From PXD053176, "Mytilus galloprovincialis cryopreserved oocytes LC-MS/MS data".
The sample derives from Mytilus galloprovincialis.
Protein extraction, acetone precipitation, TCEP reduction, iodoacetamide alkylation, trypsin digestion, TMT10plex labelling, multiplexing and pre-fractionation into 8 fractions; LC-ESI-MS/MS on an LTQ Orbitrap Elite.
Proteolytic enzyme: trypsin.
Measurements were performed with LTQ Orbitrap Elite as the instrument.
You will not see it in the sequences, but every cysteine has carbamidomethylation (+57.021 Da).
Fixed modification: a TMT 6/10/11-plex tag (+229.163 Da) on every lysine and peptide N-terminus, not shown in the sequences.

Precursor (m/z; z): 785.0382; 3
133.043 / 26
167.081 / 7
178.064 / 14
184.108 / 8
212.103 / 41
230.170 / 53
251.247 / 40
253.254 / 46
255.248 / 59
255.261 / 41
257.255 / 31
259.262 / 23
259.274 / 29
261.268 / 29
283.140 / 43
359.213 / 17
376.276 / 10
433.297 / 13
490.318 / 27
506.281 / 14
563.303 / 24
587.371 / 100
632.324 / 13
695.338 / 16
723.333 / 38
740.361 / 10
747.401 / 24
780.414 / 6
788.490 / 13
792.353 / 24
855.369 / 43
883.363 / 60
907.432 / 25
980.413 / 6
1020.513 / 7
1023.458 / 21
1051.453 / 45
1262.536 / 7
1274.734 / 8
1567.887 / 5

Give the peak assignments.
376.28 -> y1; 433.30 -> y2; 490.32 -> y3; 587.37 -> y4; 747.40 -> y5; 907.43 -> y6; 1020.51 -> y7; 359.21 -> b1; 506.28 -> b2; 563.30 -> b3; 723.33 -> b4; 883.36 -> b5; 980.41 -> b6; 1051.45 -> b7; 695.34 -> a4; 855.37 -> a5; 1023.46 -> a7; 212.10 -> int. PGG; 283.14 -> int. APN; 133.04 -> immonium C(cam); 230.17 -> whole tag

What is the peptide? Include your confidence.
EFGCCPAPNAICCPGGK 0.99

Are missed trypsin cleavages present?
No, none.